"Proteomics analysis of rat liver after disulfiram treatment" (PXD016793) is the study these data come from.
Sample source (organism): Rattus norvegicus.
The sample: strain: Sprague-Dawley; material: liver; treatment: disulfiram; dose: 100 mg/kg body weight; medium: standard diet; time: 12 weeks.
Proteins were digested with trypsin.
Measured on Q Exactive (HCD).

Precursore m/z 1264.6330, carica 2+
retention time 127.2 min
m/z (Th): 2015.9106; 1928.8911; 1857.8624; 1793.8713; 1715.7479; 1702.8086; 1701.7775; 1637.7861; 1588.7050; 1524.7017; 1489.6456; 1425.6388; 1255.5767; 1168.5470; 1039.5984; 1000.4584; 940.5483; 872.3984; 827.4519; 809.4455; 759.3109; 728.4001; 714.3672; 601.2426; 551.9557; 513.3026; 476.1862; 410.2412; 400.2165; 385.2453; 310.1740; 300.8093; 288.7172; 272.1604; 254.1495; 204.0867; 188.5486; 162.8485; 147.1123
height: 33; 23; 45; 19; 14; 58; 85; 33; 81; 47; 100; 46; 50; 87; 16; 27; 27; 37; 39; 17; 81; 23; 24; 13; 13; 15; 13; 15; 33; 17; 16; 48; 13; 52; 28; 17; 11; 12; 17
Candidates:
- ISALQSAGVIVSM(+15.99)SPAQLGTC(+57.02)MYK: 99%
Modifications: oxidation on M13 and carbamidomethylation on C21; Theoretical neutral mass: 2527.2485 Da; Bond coverage: 17 of 23; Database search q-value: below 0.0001; Protein: Succinate--CoA ligase [ADP/GDP-forming] subunit alpha, mitochondrial (Suclg1, P13086); Protein positions: 315-338
Fragment annotation: y1+ 147.1123, b3-H2O+ 254.1495, b3+ 272.1604, y2+ 310.1740, b4+ 385.2453, internal-SALQ 400.2165, internal-PAQL 410.2412, b5+ 513.3026, y4+ 601.2426, b8+ 728.4001, y6+ 759.3109, b9-H2O+ 809.4455, b9+ 827.4519, y7+ 872.3984, b10+ 940.5483, y8+ 1000.4584, b11+ 1039.5984, y10+ 1168.5470, y11+ 1255.5767, y13-CH4SO+ 1425.6388, y13+ 1489.6456, y14+ 1588.7050, y15-CH4SO+ 1637.7861, y15+ 1701.7775, y17+ 1857.8624, y18+ 1928.8911